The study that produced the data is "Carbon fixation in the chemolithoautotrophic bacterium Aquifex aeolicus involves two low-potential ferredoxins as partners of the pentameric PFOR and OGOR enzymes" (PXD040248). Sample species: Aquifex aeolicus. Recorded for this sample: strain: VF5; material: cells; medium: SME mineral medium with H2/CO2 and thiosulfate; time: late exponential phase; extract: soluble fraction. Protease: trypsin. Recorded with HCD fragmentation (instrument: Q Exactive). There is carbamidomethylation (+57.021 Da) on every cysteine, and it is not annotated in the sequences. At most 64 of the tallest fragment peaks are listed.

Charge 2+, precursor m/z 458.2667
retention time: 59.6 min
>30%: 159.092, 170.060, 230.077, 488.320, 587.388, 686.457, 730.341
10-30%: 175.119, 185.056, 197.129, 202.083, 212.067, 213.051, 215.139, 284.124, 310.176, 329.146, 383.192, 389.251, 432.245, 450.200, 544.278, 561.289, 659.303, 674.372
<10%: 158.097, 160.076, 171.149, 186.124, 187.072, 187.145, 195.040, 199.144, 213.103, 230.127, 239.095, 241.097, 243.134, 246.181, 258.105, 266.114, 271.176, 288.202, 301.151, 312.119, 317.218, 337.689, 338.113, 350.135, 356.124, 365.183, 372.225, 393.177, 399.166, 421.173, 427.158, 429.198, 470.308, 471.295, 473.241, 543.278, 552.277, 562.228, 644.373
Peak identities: 175.119 [y1+ +R]; 288.202 [y2+ +I]; 389.251 [y3+ +T]; 488.320 [y4+ +V]; 587.388 [y5+ +V]; 686.457 [y6+ +V]; 230.077 [b2+ +DN]; 329.146 [b3+ +V]; 271.176 [y2-NH3+]; 372.225 [y3-NH3+]; 470.308 [y4-H2O+]; 471.295 [y4-NH3+]; 212.067 [b2-H2O+]; 213.051 [b2-NH3+]; 312.119 [b3-NH3+]; 202.083 [a2+]; 301.151 [a3+]; 171.149 [internal-VV-CO]; 187.145 [internal-TI-CO]; 197.129 [internal-TI-H2O]; 199.144 [internal-VV]; 215.139 [internal-TI]
Match: DNVVVTIR - 99%
Mods: none | Molecular formula: C39H70N12O13 | Calculated monoisotopic mass: 914.5185 Da | Mass error: +0.3 ppm | Bonds covered: 6 of 7 | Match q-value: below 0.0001 | Protein: Dihydrolipoyl dehydrogenase (lpdA, O66945) | Protein's organism: Aquifex aeolicus | Order taken from the database: D1-N2
Apparently also in the isolation window: WADAYYK (2+), giving 310.176 [y2+]; 473.241 [y3+]; 544.278 [y4+]; 659.303 [y5+]; 730.341 [y6+]